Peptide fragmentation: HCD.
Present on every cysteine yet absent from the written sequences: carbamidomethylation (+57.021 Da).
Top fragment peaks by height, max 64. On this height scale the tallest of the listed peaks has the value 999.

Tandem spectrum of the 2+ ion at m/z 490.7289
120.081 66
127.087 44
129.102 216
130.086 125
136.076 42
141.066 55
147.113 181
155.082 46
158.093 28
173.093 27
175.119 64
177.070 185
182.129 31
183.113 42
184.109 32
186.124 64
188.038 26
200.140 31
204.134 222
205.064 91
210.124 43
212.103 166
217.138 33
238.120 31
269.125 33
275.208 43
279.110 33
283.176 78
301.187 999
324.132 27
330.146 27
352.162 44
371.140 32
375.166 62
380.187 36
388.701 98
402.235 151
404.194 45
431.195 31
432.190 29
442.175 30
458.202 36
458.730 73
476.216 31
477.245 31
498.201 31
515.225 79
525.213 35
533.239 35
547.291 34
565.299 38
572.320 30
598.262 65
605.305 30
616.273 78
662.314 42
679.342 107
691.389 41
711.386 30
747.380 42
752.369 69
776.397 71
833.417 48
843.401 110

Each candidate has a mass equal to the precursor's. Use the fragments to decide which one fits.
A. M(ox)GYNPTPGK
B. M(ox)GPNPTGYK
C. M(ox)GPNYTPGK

Answer: C
Number of matched b and y ions: 8 for A, 7 for B and 10 for C.

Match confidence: very high
Interpreted peaks: 147.113 -> y_1 | 204.134 -> y_2 | 301.187 -> y_3 | 402.235 -> y_4 | 565.299 -> y_5 | 679.342 -> y_6 | 776.397 -> y_7 | 388.701 -> y_7^2 | 833.417 -> y_8 | 205.064 -> b_2 | 129.102 -> y_1-18 | 130.086 -> y_1-17 | 186.124 -> y_2-18 | 283.176 -> y_3-18 | 547.291 -> y_5-18 | 662.314 -> y_6-17 | 380.187 -> y_7-17^2 | 141.066 -> b_2-64 | 238.120 -> b_3-64 | 352.162 -> b_4-64 | 515.225 -> b_5-64 | 616.273 -> b_6-64 | 177.070 -> a_2 | 458.730 -> precursor-64^2 | 127.087 -> GP-28 internal | 155.082 -> GP internal | 184.109 -> PN-28 internal | 212.103 -> PN internal | 269.125 -> GPN internal | 375.166 -> PNY internal | 432.190 -> GPNY internal | 476.216 -> PNYT internal | 136.076 -> imm. Y